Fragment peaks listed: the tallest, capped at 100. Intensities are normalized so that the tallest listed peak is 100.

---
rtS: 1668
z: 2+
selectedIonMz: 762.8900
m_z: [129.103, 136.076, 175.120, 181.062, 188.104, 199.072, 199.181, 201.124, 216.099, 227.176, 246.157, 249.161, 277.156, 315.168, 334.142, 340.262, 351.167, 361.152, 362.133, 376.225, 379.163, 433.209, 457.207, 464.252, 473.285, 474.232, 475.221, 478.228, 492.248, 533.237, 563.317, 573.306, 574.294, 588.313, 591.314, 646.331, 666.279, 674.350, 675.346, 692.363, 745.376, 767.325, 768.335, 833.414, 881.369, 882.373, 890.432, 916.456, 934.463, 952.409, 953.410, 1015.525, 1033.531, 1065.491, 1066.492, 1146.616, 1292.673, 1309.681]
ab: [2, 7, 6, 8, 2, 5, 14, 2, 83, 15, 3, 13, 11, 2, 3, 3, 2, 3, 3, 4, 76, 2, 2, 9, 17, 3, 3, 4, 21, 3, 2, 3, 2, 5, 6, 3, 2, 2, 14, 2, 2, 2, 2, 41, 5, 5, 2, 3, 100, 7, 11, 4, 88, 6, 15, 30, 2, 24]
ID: SQYIVTASSDNLAR
Match confidence: 99%
Monoisotopic mass: 1523.7580 Da; Precursor error: +4.9 ppm; Intensity explained: 83%; Bonds covered: 10 of 13; Stretches of unproven order: S1-Q2, A7-S8, N11-L12
Explained peaks: 934.463 y9; 1033.531 y10; 216.099 b2; 379.163 b3; 833.414 y8; 1146.616 y11; 1309.681 y12; 492.248 b4; 473.285 y4; 675.346 y6; 249.161 YI-CO internal; 277.156 YI internal; 464.252 a4; 136.076 Y immonium; 591.314 b5; 175.120 y1; 588.313 y5; 199.072 b2-NH3; 1015.525 y10-H2O; 376.225 YIV internal; 475.221 b4-NH3; 246.157 y2; 474.232 b4-H2O; 362.133 b3-NH3; 361.152 b3-H2O; 573.306 b5-H2O; 916.456 y9-H2O; 201.124 VT internal; 563.317 a5; 351.167 a3; 692.363 b6; 574.294 b5-NH3; 188.104 a2; 674.350 b6-H2O

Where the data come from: This sample is of Homo sapiens origin. Ion dissociation was performed by HCD.